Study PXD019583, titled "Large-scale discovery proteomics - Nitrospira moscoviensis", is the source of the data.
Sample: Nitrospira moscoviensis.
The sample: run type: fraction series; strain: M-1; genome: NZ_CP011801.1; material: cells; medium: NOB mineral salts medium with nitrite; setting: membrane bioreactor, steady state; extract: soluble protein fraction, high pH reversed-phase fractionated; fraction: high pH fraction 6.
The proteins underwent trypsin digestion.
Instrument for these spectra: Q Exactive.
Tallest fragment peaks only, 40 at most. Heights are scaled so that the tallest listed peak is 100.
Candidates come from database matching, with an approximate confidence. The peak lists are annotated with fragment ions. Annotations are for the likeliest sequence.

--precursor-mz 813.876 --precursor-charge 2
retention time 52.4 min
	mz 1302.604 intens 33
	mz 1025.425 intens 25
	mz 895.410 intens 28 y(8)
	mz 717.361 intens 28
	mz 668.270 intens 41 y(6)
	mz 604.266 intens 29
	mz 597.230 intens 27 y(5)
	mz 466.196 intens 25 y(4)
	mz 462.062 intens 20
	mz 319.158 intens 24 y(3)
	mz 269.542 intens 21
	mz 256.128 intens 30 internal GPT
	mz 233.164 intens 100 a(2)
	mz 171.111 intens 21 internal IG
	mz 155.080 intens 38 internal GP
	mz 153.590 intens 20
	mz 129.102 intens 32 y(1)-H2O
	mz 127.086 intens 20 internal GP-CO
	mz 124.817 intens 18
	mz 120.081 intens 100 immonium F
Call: FIGPTSENIAMM(ox)GDK
Conf.: 85%
Other contenders: none
Modified residues: oxidation on M12 | Calculated mass: 1625.7429 Da | Share of listed intensity explained: 72% | Cleavages seen: 5 of 14 | Protein: Biotin carboxylase (accC, A0A0K2GCB2) | Organism: Nitrospira moscoviensis